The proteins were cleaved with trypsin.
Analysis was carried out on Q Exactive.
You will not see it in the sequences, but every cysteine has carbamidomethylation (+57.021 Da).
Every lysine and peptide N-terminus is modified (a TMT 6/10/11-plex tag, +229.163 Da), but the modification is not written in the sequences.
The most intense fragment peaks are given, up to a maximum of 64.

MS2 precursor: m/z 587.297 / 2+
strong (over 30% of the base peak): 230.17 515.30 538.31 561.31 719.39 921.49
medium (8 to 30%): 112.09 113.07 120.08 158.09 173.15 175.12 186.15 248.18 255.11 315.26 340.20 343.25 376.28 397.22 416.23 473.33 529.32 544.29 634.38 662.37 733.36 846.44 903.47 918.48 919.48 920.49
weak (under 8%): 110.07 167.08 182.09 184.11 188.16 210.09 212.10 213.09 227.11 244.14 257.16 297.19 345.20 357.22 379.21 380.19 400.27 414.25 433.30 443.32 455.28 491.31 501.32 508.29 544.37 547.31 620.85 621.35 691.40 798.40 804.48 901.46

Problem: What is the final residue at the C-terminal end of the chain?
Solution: Residue: arginine (R).

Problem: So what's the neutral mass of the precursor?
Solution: It is 1172.579 Da, since (m/z − 1.00728) × 2 gives that value.

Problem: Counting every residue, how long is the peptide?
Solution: 8 amino acid residues.

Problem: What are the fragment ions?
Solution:
175.12 → y(1) +R
343.25 → b(1) +L
400.27 → b(2) +G
515.30 → b(3) +D
662.37 → b(4) +F
719.39 → b(5) +G
158.09 → y(1)-NH3
244.14 → y(2)-H3PO4
357.22 → y(3)-H3PO4
414.25 → y(4)-H3PO4
561.31 → y(5)-H3PO4
733.36 → y(7)-H3PO4
315.26 → a(1)
634.38 → a(4)
691.40 → a(5)
538.31 → p-H3PO4²⁺
112.09 → immonium R-NH3
120.08 → immonium F
230.17 → tag ion

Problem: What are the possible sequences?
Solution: LGDFGLS(ph)R
Match confidence: 0.99

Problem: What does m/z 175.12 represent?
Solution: The peak at m/z 175.12 belongs to y(1), i.e. the last residue (R), charge 1+.